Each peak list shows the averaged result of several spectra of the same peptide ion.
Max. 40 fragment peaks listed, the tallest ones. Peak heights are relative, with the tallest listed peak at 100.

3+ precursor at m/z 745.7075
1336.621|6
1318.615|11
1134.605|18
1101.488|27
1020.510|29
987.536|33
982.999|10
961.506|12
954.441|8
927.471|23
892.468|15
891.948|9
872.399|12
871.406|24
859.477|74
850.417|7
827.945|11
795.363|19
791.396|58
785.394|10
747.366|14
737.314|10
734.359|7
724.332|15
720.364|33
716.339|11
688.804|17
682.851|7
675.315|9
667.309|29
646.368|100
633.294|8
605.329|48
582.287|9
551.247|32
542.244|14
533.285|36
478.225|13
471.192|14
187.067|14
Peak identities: y5 at 533.285; y6 at 646.368; y8 at 859.477; y9 at 987.536; y10 at 1134.605; y12²⁺ at 682.851; b4 at 471.192; b6 at 667.309; b7 at 724.332; b8 at 871.406; b10 at 1101.488; b10²⁺ at 551.247; b12²⁺ at 688.804; b14²⁺ at 795.363; b9-H2O at 954.441; b10-H2O²⁺ at 542.244; b13-NH3²⁺ at 737.314; internal DA at 187.067; b8 13C at 872.399
Best candidate: FAHDPVGFTEFQNVLDALSK, probability 0.90
Calculated mass: 2234.1008 Da; Backbone bonds with an ion: 9 of 19; Residues the ladder does not order: F1-D4, P5-V6, T9-E10, N13-V14, D16-K20

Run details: In terms of species, the sample is from Zea mays. MS/MS fragmentation: CID.